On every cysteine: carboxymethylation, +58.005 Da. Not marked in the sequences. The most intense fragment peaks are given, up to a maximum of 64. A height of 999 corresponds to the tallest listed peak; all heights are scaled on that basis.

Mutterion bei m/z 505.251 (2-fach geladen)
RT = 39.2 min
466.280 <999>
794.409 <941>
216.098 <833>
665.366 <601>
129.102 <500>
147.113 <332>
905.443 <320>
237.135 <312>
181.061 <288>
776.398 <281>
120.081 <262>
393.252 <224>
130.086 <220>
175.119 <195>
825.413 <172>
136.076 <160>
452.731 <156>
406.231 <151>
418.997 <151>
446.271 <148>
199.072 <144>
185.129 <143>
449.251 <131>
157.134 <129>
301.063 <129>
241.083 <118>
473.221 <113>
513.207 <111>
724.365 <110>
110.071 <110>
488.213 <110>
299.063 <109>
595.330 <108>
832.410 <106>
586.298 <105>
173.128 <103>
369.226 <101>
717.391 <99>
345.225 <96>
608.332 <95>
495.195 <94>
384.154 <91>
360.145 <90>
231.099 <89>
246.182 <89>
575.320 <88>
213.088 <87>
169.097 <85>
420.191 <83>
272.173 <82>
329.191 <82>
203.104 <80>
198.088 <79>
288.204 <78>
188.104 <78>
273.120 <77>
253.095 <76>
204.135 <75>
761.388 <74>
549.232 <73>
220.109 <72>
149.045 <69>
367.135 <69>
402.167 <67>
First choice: SQEGSQFVK
P(correct): 0.99
Close rivals: none close
Mods: none
Monoisotopic mass: 1008.4876 Da
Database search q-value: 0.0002
Protein: Eukaryotic peptide chain release factor subunit 1 (ETF1, P62495)
Protein's organism: Homo sapiens
Precursor neutral mass: 1008.487 Da
Labelled peaks:
466.280 <999> = unassigned
794.409 <941> = y7
216.098 <833> = b2
665.366 <601> = y6
129.102 <500> = y1-H2O
147.113 <332> = y1
905.443 <320> = y8-NH3
237.135 <312> = unassigned
181.061 <288> = unassigned
776.398 <281> = y7-H2O
120.081 <262> = Imm-F
393.252 <224> = y3
130.086 <220> = y1-NH3
175.119 <195> = unassigned
825.413 <172> = unassigned
136.076 <160> = unassigned
452.731 <156> = y8-H2O²⁺
406.231 <151> = unassigned
418.997 <151> = unassigned
446.271 <148> = unassigned
199.072 <144> = b2-NH3
185.129 <143> = unassigned
449.251 <131> = unassigned
157.134 <129> = unassigned
301.063 <129> = unassigned
241.083 <118> = unassigned
473.221 <113> = unassigned
513.207 <111> = unassigned
724.365 <110> = unassigned
110.071 <110> = unassigned
488.213 <110> = unassigned
299.063 <109> = unassigned
595.330 <108> = unassigned
832.410 <106> = unassigned
586.298 <105> = unassigned
173.128 <103> = unassigned
369.226 <101> = unassigned
717.391 <99> = unassigned
345.225 <96> = unassigned
608.332 <95> = y5
495.195 <94> = unassigned
384.154 <91> = b4-H2O
360.145 <90> = unassigned
231.099 <89> = unassigned
246.182 <89> = y2
575.320 <88> = unassigned
213.088 <87> = unassigned
169.097 <85> = unassigned
420.191 <83> = int. GSQF
272.173 <82> = unassigned
329.191 <82> = unassigned
203.104 <80> = unassigned
198.088 <79> = b2-H2O
288.204 <78> = unassigned
188.104 <78> = a2
273.120 <77> = int. GSQ
253.095 <76> = unassigned
204.135 <75> = unassigned
761.388 <74> = unassigned
549.232 <73> = unassigned
220.109 <72> = unassigned
149.045 <69> = unassigned
367.135 <69> = unassigned
402.167 <67> = b4
Probable second peptide in the scan: LATEEPPPR [z=2] - 175.119 -> y1, 185.129 -> b2, 272.173 -> y2, 369.226 -> y3, 466.280 -> y4, 724.365 -> y6, 825.413 -> y7

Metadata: Taxon: Homo sapiens. Recorded for this sample: material: immortalized podocytes, streptavidin pulldown; treatment: BioID bait Rac1; genotype: nucleotide-free mutant. Digestion enzyme: trypsin. Instrument of acquisition: Orbitrap Fusion.